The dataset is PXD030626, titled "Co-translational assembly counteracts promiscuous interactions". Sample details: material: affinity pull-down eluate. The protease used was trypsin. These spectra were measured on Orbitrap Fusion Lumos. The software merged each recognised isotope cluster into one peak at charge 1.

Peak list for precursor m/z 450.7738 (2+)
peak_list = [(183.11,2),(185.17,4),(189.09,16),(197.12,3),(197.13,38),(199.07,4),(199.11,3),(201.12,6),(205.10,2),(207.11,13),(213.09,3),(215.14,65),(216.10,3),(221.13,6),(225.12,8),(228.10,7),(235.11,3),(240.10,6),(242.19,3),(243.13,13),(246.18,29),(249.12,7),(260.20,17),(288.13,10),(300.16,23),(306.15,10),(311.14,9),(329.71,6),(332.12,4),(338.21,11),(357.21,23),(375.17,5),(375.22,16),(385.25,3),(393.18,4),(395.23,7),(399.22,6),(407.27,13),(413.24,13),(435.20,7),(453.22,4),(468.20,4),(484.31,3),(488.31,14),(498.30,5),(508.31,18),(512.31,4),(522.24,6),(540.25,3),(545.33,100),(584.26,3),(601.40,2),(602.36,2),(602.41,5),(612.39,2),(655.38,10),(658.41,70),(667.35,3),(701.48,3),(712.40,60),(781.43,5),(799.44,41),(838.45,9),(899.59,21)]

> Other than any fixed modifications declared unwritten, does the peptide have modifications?
None to report.

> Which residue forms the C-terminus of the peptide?
That is lysine (K).

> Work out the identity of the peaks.
215.14: a2 | 225.12: b2-H2O | 243.13: b2 | 246.18: y2 | 300.16: int GIE | 329.71: y6²⁺ | 338.21: b3-H2O | 357.21: y3-H2O | 375.22: y3 | 385.25: a4 | 395.23: b4-H2O | 399.22: int GIEV | 413.24: b4 | 488.31: y4 | 508.31: b5-H2O | 545.33: y5 | 658.41: y6

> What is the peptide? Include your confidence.
1. EILGIEVK, probability 0.99

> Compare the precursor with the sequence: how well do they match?
A theoretical m/z of 450.7737 puts the error at +0.3 ppm.